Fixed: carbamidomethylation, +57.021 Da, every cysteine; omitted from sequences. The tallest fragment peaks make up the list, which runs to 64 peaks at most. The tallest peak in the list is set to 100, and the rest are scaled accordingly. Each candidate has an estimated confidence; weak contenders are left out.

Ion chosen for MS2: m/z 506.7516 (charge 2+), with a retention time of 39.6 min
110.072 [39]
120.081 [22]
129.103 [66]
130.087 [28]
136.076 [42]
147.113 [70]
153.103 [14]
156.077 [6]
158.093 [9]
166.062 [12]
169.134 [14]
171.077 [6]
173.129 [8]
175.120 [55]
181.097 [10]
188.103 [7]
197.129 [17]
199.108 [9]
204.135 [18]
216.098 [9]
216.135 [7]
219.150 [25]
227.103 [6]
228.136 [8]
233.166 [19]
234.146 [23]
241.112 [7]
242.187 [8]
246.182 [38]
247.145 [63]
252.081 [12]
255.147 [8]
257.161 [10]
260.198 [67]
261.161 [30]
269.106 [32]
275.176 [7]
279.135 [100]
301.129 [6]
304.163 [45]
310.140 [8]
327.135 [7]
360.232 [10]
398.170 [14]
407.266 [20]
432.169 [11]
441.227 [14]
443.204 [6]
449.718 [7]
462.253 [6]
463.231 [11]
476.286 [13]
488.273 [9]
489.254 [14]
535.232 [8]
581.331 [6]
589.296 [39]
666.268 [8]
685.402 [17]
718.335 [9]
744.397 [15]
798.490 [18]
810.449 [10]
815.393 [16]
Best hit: MHYYAISK
Estimated probability: 0.99
Formula: C47H69N11O12S | Monoisotopic mass: 1011.4848 Da | Precursor error: +3.8 ppm | Explained intensity: 31% | Cleavages seen: 6 of 7 | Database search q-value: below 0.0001 | Protein: Fatty acid synthase (O01678) | Location: 1086-1093 | Protein's organism: Bombyx mori | Neutral mass: 1011.489 Da | Order not fixed by the main ion series: Y4-A5
Interpreted peaks: 110.072 imm. H, 129.103 y1-18, 130.087 y1-17, 136.076 imm. Y, 147.113 y1, 216.135 y2-18, 234.146 y2, 241.112 a2, 269.106 b2, 398.170 internal YYA, 432.169 b3, 441.227 y7^2, 535.232 internal HYYA, 581.331 y5, 666.268 b5, 744.397 y6

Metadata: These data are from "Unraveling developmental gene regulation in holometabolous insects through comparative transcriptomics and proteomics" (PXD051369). Taxon: Bombyx mori. Sample details: material: whole animal; time: pupa, day 3 post-pupation; stage: pupa. Enzyme used for proteolysis: trypsin. Precursors were fragmented using HCD; instrument: Orbitrap Exploris 480.